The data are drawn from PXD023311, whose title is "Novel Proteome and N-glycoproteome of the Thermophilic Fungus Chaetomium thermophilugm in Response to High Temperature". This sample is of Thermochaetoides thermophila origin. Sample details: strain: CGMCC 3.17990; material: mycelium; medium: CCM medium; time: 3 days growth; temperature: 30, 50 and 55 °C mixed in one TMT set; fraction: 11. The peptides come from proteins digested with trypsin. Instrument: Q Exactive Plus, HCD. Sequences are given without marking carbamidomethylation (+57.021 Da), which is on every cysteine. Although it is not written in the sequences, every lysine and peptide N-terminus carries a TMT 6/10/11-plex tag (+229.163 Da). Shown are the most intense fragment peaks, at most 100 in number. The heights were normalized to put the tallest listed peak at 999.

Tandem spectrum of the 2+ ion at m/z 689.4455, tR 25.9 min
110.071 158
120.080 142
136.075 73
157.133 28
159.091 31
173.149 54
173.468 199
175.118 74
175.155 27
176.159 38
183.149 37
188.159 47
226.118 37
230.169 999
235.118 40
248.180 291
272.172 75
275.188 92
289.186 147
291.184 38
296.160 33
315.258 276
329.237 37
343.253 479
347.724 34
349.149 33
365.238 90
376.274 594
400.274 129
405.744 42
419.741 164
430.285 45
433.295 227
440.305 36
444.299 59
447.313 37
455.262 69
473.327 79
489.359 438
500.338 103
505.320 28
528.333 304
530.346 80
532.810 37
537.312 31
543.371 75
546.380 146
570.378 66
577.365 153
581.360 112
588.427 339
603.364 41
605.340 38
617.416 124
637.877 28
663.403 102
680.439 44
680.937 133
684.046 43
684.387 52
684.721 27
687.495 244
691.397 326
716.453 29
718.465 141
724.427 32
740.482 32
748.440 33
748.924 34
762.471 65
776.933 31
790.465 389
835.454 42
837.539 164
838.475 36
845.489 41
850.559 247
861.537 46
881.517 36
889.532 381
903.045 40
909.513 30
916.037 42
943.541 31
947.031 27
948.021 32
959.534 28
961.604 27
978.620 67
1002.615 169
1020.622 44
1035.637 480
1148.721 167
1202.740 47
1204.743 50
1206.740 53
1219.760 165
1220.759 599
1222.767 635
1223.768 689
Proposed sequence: IGQYVVLK (prob. 99%)
Elemental formula: C60[13C]8H114N12[15N]2O15 | Error: -2.4 ppm | Explained intensity: 48% | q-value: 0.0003
Identified fragments:
- immonium Y, 136.075
- tag ion, 230.169
- a1, 315.258
- b1, 343.253
- int GQY, 349.149
- y1, 376.274
- b2, 400.274
- y2, 489.359
- a3, 500.338
- b3, 528.333
- y3, 588.427
- a4, 663.403
- parent-H2O^2+, 680.439
- parent-NH3^2+, 680.937
- y4, 687.495
- b4, 691.397
- a5, 762.471
- b5, 790.465
- y5, 850.559
- a6, 861.537
- b6, 889.532
- y6, 978.620
- b7, 1002.615
- y7, 1035.637